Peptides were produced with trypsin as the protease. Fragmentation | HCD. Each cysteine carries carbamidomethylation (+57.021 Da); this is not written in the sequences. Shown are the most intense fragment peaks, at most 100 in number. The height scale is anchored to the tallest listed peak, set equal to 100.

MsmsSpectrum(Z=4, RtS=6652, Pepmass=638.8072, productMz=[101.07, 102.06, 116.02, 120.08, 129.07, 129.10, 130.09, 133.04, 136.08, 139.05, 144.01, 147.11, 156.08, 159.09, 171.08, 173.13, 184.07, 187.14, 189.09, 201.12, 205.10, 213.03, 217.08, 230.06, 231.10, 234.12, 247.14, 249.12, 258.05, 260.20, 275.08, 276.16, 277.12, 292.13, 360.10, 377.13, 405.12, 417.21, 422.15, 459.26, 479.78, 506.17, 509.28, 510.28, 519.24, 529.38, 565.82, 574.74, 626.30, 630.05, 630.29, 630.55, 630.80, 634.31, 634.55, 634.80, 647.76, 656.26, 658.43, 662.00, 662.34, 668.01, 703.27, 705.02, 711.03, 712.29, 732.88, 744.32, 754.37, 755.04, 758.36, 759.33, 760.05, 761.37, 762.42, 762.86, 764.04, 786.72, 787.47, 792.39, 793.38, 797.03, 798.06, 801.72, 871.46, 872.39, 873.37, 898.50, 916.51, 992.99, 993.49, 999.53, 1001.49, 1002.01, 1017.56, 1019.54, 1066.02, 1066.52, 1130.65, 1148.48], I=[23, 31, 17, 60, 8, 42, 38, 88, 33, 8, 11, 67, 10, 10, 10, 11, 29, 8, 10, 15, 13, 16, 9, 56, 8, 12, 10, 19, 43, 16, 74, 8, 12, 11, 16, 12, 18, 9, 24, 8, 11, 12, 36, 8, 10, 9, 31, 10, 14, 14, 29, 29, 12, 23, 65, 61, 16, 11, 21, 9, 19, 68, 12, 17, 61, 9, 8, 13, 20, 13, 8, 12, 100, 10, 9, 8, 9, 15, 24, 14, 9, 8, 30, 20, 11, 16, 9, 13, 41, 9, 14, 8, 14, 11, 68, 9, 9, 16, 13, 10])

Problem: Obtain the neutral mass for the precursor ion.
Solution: Neutral mass = 4 × (m/z − 1.00728) = 2551.200 Da.

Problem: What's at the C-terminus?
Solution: Lysine [K].

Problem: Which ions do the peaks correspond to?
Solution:
101.07	imm. Q
102.06	imm. E
120.08	imm. F
129.10	y1-H2O
130.09	y1-NH3
133.04	a1
147.11	y1
187.14	y3 2+
189.09	internal-ES-CO
217.08	internal-ES
231.10	internal-TE
249.12	internal-FE-CO
258.05	b2-NH3
260.20	y2
275.08	b2
277.12	internal-FE
405.12	b3-NH3
422.15	b3
509.28	y8 2+
529.38	y4
565.82	y9 2+
634.31	precursor-H2O 4+
634.55	precursor-NH3 4+
634.80	precursor-NH3 4+ iso1
647.76	b11 2+
658.43	y5
668.01	y17 3+
703.27	b12-NH3 2+
711.03	y18 3+
759.33	b13-H2O 2+
760.05	y19 3+
787.47	y6
798.06	y20 3+
898.50	y7-H2O
916.51	y7
1017.56	y8

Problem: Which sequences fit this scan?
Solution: CNFESAREGNEQLTEEERLLK
Match probability: 99%